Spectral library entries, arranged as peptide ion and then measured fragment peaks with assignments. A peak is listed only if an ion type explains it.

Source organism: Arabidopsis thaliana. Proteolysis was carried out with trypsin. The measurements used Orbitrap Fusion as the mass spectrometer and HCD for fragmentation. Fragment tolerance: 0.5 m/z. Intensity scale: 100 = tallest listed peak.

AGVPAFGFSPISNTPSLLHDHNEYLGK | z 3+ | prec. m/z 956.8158
204.1	23	y2
396.3	25	b5
480.3	29	y4
713.5	20	y12(2+) or b15-H2O(2+)
723.4	21	y6
813.5	28	b17-H2O(2+)
860.5	45	y7
861.6	23	y7+i
913.1	21	y16(2+)
914.3	26	y25(3+)
1018.5	100	y18(2+)
1061.8	44	y19(2+)
1112.7	25	y9
1163.7	40	y21(2+)
1225.8	23	y10
Confidence: 99%

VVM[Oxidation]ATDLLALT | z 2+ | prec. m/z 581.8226
233.2	25	y2
346.2	11	b3
417.3	17	b4 or y4
633.5	41	b6
634.4	9	b6+i
728.4	17	b7-H2O
746.5	100	y7
747.4	26	y7+i
799.5	14	y8-H2O
859.6	25	b8
860.4	10	b8+i
930.6	12	b9
Confidence: 99%

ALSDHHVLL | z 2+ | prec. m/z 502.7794
245.2	37	y2
272.2	6	b3
380.9	46	b7(2+)
410.8	9	y7(2+)
467.3	7	y8(2+)
481.4	23	y4
524.3	10	b5
618.5	15	y5
619.6	6	y5+i
643.5	13	b6-H2O
661.5	100	b6
662.4	40	b6+i
742.6	12	b7-H2O
760.6	73	b7
761.6	29	b7+i
820.7	54	y7
821.5	26	y7+i
873.7	11	b8
Confidence: 90%
Other possibilities: ALSDHHVIL 10%

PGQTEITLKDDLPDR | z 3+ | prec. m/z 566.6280
283.2	28	b3
370.2	11	y3-NH3
384.3	9	b4
387.3	28	y3
388.3	8	y3+i
430.0	15	y7(2+)
486.2	7	y8(2+)
500.3	47	y4
513.4	21	b5
560.8	55	precursor-H2O(3+)
593.4	14	y10(2+)
600.0	10	b11(2+)
615.5	28	y5
616.5	8	y5+i
626.4	13	b6
627.3	7	b6+i
708.5	42	y12(2+)
727.5	15	b7
730.5	100	y6
731.5	52	y6+i
762.7	7	b14(2+)
772.7	14	y13(2+)
801.0	46	y14(2+)
858.6	38	y7
859.6	17	y7+i
971.7	28	y8
1072.9	33	y9
1073.7	18	y9+i
Confidence: 99%

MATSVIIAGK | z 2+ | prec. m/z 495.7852
203.1	45	b2
275.2	54	y3
286.3	6	b3-H2O
304.1	10	b3
373.2	12	b4-H2O
388.4	42	y4
389.4	9	y4+i
472.3	21	b5-H2O
486.8	10	precursor-H2O(2+)
501.4	45	y5
502.4	10	y5+i
585.4	7	b6-H2O
600.5	30	y6
601.5	12	y6+i
687.6	51	y7
688.5	15	y7+i
788.7	100	y8
789.7	57	y8+i
841.7	18	y9-H2O
859.7	58	y9
860.8	26	y9+i
Confidence: 99%